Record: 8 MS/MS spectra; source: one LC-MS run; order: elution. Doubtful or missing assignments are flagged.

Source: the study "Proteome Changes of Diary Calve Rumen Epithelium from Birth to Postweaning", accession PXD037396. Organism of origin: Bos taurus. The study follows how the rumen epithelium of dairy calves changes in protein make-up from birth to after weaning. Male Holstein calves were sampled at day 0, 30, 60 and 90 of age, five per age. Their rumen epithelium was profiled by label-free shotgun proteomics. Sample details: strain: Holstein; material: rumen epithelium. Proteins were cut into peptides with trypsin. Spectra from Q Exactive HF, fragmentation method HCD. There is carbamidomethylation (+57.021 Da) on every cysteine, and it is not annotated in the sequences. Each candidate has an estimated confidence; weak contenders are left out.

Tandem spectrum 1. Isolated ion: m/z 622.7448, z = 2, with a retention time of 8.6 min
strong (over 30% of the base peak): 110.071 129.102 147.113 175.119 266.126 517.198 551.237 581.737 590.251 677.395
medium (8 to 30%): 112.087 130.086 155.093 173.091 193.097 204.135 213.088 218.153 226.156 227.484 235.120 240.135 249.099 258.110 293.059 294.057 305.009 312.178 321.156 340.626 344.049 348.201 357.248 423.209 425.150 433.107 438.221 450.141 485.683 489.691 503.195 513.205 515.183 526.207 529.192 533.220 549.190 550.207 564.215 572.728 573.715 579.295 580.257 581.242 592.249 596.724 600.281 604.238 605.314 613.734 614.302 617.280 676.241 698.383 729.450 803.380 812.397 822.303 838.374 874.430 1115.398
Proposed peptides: none found
Observed mass: 1243.475 Da

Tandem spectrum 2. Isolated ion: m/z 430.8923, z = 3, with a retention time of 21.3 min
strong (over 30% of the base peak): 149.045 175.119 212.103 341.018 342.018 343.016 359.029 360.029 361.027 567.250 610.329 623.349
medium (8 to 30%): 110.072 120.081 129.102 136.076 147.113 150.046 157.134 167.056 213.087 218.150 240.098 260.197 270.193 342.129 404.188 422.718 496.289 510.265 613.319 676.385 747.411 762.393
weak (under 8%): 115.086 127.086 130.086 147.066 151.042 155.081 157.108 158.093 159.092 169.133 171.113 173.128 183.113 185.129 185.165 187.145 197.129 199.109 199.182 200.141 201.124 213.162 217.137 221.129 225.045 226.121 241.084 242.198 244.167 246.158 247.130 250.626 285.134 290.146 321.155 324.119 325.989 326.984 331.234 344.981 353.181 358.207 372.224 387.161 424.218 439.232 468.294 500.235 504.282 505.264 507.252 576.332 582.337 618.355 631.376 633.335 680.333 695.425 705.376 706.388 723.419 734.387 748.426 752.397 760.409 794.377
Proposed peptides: none found
Observed mass: 1289.655 Da

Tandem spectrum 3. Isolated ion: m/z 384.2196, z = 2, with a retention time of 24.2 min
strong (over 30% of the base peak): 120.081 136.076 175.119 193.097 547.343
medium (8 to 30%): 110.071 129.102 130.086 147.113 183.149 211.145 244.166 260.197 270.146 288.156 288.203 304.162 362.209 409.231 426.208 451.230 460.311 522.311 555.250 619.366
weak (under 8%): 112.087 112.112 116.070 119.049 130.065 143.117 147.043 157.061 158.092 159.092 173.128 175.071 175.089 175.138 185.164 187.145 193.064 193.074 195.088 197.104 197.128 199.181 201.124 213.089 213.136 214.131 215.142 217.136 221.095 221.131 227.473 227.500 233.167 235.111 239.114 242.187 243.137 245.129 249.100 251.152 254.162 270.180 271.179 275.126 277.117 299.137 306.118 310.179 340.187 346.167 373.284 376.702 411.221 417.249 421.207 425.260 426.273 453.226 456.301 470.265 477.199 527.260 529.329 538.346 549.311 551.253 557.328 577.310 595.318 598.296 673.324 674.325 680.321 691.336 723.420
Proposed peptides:
1. GYSSLLK: high, 85%
Mods: none | Source protein: Probable ATP-dependent RNA helicase DDX5 (DDX5, Q3SYZ5) | Position in protein: 574-580 | Observed mass: 766.425 Da | Residues whose order the peaks leave open: G1-Y2
Peak annotations:
| m/z | ion |
|---|---|
| 193.10 | a2 |
| 136.08 | imm(Y) |
| 547.34 | y5 |
| 147.11 | y1 |
| 270.15 | int. SSL-18 |
| 260.20 | y2 |
| 288.16 | int. SSL |
| 129.10 | y1-18 |
| 130.09 | y1-17 |
| 460.31 | y4 |
| 221.10 | b2 |
| 242.19 | y2-18 |
| 529.33 | y5-18 |
| 373.28 | y3 |
Apparently also in the isolation window: GRPDEFFER/3 at m/z 384.85, with y1 175.12, b2 214.13, y2 304.16, b4 426.21, y3 451.23, b5 555.25, y4 598.30

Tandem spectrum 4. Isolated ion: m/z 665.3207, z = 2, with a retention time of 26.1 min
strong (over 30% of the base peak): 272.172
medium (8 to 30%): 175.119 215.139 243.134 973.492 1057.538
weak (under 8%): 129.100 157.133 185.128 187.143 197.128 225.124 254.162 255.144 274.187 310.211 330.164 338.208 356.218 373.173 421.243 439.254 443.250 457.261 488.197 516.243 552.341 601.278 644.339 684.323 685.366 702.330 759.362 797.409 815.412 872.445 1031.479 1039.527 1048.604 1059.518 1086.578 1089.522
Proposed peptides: no confident match
Observed mass: 1328.627 Da
Seems to contain ions of: ELLTLDEKDPR/2 at m/z 664.86, with y1 175.12, b2 243.13, y2 272.17, b3 356.22, y5 644.34, y6 759.36, y7 872.45, y8 973.49, b9 1057.54, y9 1086.58

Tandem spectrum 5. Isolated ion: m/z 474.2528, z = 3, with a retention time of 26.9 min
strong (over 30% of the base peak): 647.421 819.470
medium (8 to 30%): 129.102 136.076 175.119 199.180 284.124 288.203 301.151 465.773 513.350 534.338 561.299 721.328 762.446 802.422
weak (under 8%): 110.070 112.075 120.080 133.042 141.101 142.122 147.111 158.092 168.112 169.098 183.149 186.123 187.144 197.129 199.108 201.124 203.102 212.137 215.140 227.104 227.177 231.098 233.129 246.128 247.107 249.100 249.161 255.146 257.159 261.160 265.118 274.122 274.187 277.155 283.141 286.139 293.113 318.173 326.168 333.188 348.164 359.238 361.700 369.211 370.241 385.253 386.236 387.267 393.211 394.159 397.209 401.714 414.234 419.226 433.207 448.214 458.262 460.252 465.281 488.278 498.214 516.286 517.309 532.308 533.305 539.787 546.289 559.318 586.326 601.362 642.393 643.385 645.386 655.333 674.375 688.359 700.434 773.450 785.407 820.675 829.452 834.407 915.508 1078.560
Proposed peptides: no reliable match
Observed mass: 1419.737 Da
Seems to contain ions of: KGDIFLVR/2 at m/z 474.29, with y1 175.12, b2 186.12, y2 274.19, b3 301.15, b4 414.23, y4 534.34, b5 561.30, y5 647.42, y6 762.45, y7 819.47

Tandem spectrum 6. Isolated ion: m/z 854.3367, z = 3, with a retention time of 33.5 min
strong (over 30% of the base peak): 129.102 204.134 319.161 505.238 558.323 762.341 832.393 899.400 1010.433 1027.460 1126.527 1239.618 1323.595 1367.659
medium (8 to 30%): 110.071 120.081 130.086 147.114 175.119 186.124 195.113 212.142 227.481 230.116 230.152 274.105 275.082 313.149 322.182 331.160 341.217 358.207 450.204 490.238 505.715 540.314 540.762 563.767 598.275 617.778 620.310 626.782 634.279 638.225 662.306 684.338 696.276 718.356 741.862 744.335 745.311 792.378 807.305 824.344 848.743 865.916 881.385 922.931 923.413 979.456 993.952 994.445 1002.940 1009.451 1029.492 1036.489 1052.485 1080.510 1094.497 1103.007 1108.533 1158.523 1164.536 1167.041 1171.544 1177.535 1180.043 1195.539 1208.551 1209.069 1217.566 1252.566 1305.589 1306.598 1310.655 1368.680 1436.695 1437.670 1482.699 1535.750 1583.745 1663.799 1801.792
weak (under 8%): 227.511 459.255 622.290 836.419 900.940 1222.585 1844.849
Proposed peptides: not identified
Observed mass: 2559.988 Da

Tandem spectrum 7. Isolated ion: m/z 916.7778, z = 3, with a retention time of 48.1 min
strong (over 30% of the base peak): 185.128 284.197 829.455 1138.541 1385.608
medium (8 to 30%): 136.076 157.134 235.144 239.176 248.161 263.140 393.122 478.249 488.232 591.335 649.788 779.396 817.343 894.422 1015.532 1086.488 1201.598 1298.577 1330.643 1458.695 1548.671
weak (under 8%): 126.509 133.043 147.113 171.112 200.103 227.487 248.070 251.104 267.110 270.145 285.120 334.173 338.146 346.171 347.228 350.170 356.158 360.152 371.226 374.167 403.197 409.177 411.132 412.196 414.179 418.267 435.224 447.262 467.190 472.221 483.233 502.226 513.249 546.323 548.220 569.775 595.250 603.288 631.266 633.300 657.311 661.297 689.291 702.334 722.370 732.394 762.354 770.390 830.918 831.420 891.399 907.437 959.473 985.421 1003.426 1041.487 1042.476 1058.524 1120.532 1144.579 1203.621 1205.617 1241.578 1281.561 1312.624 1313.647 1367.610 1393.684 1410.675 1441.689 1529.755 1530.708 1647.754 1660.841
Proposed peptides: none found
Observed mass: 2747.312 Da
Seems to contain ions of: GGSTAQEGEWPWQASLK/2 at m/z 916.43, with y1 147.11, y3 347.23, b5 374.17, y4 418.27, b6 502.23, y5 546.32, b7 631.27, y7 829.46, y8 1015.53, y9 1144.58, y10 1201.60, y11 1330.64, y12 1458.70

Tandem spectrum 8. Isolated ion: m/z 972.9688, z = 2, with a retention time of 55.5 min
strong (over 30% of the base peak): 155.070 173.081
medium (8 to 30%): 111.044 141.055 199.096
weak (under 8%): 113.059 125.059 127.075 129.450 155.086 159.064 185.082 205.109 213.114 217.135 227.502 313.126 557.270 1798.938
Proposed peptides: no peptide assigned
Observed mass: 1943.923 Da